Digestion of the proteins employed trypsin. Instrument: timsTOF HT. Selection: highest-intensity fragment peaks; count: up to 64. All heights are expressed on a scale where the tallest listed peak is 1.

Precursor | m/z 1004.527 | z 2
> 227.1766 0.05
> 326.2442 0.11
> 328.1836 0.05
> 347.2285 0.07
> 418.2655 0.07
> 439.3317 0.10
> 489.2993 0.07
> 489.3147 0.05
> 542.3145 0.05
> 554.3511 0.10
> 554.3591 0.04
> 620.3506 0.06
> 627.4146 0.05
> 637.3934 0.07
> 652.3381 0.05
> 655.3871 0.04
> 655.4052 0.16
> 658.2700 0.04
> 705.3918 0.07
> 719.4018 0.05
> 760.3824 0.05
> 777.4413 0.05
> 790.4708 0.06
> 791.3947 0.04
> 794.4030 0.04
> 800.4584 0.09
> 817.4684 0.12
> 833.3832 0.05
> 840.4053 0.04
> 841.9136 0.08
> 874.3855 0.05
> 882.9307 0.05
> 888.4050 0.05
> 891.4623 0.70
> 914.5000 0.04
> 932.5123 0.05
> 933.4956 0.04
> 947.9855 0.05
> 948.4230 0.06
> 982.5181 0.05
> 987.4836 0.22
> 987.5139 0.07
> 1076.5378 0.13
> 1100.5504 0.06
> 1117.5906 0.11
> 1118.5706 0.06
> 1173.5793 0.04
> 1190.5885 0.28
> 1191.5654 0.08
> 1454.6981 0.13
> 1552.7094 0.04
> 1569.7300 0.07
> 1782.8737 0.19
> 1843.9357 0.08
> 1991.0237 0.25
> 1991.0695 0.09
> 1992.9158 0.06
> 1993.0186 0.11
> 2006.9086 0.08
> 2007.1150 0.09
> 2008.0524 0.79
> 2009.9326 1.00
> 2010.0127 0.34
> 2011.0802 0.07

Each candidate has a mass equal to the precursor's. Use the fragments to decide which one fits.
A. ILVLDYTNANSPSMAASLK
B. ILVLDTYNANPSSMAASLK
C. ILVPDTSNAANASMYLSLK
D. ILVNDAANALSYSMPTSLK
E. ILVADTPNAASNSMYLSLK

Option B, ILVLDTYNANPSSMAASLK. For the b and y ions, the match counts are 17 for A, 19 for B, 6 for C, 5 for D and 5 for E.

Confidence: 99%
Ions assigned: 347.2285 y3, 418.2655 y4, 489.2993 y5, 620.3506 y6, 794.4030 y8, 891.4623 y9, 1076.5378 y11, 1190.5885 y12, 1454.6981 y14, 1569.7300 y15, 841.9136 y16++, 947.9855 y18++, 227.1766 b2, 326.2442 b3, 439.3317 b4, 554.3511 b5, 655.4052 b6, 932.5123 b8, 1117.5906 b10, 987.4836 y10-H2O, 1173.5793 y12-NH3, 1552.7094 y15-NH3, 833.3832 y16-NH3++, 882.9307 y17-NH3++, 637.3934 b6-H2O, 800.4584 b7-H2O, 914.5000 b8-H2O, 1100.5504 b10-NH3, 1843.9357 b18-H2O, 2008.0524 p